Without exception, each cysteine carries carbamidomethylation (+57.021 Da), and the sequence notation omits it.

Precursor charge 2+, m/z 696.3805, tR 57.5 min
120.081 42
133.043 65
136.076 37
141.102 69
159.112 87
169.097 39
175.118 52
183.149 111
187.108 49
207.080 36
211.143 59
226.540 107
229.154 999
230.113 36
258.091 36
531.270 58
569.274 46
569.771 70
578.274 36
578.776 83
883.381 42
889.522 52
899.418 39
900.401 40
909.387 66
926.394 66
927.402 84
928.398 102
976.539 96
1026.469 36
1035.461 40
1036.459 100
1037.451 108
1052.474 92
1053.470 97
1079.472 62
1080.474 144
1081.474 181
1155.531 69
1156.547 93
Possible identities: {"SVTQSGPLQLAYK": 0.90}
Modifications: none
Molecular formula: C62H102N16O20
Error: +0.6 ppm
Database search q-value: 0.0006
Species: Fervidobacterium changbaicum
Precursor neutral mass: 1390.746 Da
Peak labels: 976.539 is y9, 159.112 is a2, 889.522 is y8, 187.108 is b2, 169.097 is b2-H2O, 136.076 is immonium Y

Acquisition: The specimen is from Fervidobacterium changbaicum. The sample: strain: CBS-1; genome: CP026721. Digestion: trypsin. Instrument | Orbitrap Exploris 480.